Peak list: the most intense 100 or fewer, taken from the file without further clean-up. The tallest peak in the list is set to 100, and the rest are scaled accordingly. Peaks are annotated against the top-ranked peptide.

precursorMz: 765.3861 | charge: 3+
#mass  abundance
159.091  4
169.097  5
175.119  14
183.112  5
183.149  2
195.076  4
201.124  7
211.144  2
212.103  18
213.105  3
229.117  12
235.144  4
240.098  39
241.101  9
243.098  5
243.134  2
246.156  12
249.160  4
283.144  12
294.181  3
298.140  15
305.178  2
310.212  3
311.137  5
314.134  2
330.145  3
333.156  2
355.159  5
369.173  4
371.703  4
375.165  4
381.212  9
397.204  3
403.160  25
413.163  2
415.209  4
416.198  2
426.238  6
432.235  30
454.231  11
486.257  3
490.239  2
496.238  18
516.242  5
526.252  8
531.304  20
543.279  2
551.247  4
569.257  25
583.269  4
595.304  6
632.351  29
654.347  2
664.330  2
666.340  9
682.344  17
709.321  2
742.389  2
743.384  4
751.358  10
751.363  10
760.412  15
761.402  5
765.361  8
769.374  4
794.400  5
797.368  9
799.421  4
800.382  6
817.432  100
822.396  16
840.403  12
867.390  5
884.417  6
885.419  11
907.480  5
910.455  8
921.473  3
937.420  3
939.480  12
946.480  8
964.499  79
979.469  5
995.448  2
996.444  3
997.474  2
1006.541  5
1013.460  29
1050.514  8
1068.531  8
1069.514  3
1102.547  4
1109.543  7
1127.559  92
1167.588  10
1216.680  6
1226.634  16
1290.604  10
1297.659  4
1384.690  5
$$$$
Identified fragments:
y1: 175.12
y2: 246.16
y3: 432.24
y4: 531.30
y5: 632.35
y6: 760.41
y7: 817.43
y8: 964.50
y9: 1127.56
y10: 1226.63
y11: 1297.66
y12: 1384.69
b2: 229.12
b4: 397.20
b5: 526.25
b6: 583.27
b7: 682.34
b8: 797.37
b9: 910.46
b10: 997.47
b11: 1068.53
b12: 1167.59
y3-NH3: 415.21
y6-H2O: 742.39
y6-NH3: 743.38
y6-H2O²⁺: 371.70
y7-H2O: 799.42
y8-H2O: 946.48
y9-H2O: 1109.54
b7-H2O: 664.33
b10-H2O: 979.47
b11-H2O: 1050.51
a2: 201.12
a7: 654.35
a8: 769.37
PA internal: 169.10
YF-CO internal: 283.14
PAE internal: 298.14
YF internal: 311.14
FGQ internal: 333.16
PAEG internal: 355.16
DPAE internal: 413.16
PAEGV internal: 454.23
PAEGVD internal: 569.26
W immonium: 159.09
Top hit: IDPAEGVDLSAVYFGQTVWAR - high, 99%
Mods: none
Molecular formula: C105H156N26O32
Calculated monoisotopic mass: 2293.1379 Da
Precursor error: -0.6 ppm
Intensity explained: 62%
Bonds covered: 18 of 20
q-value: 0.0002
Observed mass: 2293.136 Da
Peptide ends: one end was not made by the enzyme

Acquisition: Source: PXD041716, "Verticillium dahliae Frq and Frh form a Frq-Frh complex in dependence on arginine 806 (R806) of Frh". Sample: Verticillium dahliae JR2. Sample conditions: strain: JR2; material: mycelium; medium: simulated xylem medium; time: 2 days; extract: GFP pull-down eluate. The proteins had been digested by trypsin. The instrument was Q Exactive HF. Fragment peaks have been charge-reduced to 1+ wherever their charge could be determined.